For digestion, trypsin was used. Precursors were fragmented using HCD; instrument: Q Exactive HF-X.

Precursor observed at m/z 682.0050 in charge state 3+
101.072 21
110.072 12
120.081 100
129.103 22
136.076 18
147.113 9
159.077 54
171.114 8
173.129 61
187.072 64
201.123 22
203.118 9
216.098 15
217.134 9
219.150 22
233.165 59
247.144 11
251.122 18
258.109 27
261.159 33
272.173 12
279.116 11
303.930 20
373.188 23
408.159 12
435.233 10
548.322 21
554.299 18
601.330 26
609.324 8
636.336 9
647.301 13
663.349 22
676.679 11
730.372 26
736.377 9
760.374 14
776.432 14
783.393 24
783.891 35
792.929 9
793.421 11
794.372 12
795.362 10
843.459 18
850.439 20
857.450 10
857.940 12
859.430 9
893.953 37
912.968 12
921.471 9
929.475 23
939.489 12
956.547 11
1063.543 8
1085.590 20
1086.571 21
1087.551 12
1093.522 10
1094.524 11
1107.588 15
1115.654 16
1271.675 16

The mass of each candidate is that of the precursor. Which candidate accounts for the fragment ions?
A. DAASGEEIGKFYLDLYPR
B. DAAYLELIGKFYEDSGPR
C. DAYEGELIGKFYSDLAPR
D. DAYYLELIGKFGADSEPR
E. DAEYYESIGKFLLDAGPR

A fits best. Ion types: b and y; matched: 14 for A, 5 for B, 3 for C, 3 for D and 3 for E.

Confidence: very strong, 99%
Peak identities: 272.173 is y2, 435.233 is y3, 548.322 is y4, 663.349 is y5, 776.432 is y6, 939.489 is y7, 1086.571 is y8, 1271.675 is y10, 636.336 is y10 2+, 850.439 is y14 2+, 893.953 is y15 2+, 929.475 is y16 2+, 187.072 is b2, 258.109 is b3, 921.471 is y7-H2O, 159.077 is a2, 216.098 is internal ASG, 120.081 is imm F, 136.076 is imm Y